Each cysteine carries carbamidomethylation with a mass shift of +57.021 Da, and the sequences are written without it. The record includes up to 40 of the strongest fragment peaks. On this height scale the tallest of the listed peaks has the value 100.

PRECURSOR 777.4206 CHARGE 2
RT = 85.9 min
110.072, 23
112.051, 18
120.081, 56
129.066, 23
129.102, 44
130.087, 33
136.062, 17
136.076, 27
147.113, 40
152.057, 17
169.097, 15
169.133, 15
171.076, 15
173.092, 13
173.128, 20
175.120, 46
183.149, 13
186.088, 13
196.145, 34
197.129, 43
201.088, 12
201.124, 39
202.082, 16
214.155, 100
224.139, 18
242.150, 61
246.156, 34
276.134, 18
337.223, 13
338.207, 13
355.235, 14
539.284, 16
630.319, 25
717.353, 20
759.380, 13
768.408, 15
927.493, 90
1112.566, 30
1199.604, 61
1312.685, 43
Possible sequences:
#1 QILSGGAPLSPETQR | 99%
Modified residues: none | Calculated mass: 1552.8209 Da | Backbone bonds with an ion: 7 of 14 | Protein match: long-chain-fatty-acid--CoA ligase (acs-17, A0A4V0ING4) | Precursor neutral mass: 1552.827 Da
Annotated peaks:
129.066	int GA
169.097	int AP
173.128	int LS-28
175.120	y1
186.088	int GGA
201.124	int LS
202.082	int SGG
214.155	a2
224.139	b2-18
242.150	b2
337.223	b3-18
338.207	b3-17
355.235	b3
539.284	b6-17
630.319	y5
717.353	y6
768.408	prec-18(2+)
927.493	y8
1112.566	y11
1199.604	y12
1312.685	y13

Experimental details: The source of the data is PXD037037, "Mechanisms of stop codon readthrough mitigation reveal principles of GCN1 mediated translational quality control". Species listed for the study: Caenorhabditis elegans and Homo sapiens. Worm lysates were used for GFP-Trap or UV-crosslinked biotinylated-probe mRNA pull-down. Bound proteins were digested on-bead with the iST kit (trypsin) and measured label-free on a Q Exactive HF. Protein cleavage by trypsin. The spectra come from Q Exactive HF, and fragmentation was by HCD.